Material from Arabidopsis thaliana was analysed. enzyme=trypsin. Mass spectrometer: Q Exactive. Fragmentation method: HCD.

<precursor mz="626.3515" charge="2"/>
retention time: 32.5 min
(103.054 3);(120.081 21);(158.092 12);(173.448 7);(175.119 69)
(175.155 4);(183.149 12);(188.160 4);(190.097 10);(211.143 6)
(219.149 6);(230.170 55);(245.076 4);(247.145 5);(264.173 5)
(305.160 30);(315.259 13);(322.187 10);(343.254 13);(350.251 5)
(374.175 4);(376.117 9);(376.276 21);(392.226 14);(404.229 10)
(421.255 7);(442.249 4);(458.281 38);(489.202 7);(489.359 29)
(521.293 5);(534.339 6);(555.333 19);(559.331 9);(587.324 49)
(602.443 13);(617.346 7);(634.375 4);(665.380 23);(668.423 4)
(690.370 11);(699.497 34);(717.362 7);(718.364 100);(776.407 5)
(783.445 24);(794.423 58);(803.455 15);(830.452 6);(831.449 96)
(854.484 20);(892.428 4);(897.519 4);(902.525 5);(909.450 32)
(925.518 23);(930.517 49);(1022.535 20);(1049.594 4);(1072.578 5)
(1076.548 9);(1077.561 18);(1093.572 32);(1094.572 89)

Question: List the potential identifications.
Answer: {"(tmt)-LDEMIVFR": 0.99}

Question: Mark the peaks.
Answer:
ion	m/z
imm F	120.081
y1-NH3	158.092
y1	175.119
int VF-CO	219.149
whole tag	230.170
int DE	245.076
int VF	247.145
y2-NH3	305.160
a1	315.259
y2	322.187
b1	343.254
int EMI	374.175
int DEM	376.117
y3-NH3	404.229
y3	421.255
b2	458.281
int DEMI	489.202
y4	534.339
a3	559.331
b3	587.324
precursor-H2O++	617.346
y5	665.380
a4	690.370
b4	718.364
y6-H2O	776.407
y6	794.423
a5	803.455
b5	831.449
y7-NH3	892.428
a6	902.525
y7	909.450
b6	930.517